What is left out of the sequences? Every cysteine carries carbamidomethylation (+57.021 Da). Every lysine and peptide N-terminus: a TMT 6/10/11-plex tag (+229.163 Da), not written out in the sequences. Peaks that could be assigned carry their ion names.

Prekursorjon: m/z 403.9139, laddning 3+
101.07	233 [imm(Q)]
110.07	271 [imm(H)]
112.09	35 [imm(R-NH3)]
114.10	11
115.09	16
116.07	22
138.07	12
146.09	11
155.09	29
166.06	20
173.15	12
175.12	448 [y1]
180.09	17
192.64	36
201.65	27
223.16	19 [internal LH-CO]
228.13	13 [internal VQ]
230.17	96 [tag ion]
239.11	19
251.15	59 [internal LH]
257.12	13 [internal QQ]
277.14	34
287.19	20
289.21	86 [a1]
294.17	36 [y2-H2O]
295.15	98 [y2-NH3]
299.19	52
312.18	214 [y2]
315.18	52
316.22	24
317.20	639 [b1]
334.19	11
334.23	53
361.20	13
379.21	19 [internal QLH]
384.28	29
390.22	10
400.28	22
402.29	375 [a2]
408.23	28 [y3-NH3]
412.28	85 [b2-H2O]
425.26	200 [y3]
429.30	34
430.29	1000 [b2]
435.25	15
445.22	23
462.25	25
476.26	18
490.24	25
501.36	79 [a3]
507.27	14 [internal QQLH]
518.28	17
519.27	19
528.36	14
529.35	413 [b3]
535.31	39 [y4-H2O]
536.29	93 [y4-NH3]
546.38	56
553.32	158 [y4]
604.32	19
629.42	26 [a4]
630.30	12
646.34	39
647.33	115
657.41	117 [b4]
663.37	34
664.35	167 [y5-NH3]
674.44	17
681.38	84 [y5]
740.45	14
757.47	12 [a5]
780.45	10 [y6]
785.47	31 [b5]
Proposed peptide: SIVQQLHR (confidence 0.99)
Mods: only the fixed ones; Molecular formula: C50[13C]4H93N16[15N]O14; Precursor mass error: +0.5 ppm; Bonds covered: 7 of 7; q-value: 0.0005; From protein: Ribosomal protein S6 kinase alpha-3 (RPS6KA3, P51812); Taxon: Homo sapiens; Neutral mass: 1208.720 Da; Specificity: one end was not made by the enzyme

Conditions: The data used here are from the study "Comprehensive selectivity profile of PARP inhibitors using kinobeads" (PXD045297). organism=Homo sapiens. Sample conditions: material: lysate mix of HEK293, K-562, HepG2 cells and placenta; method: kinobeads pull-down, TMT labelled. The proteins underwent trypsin digestion.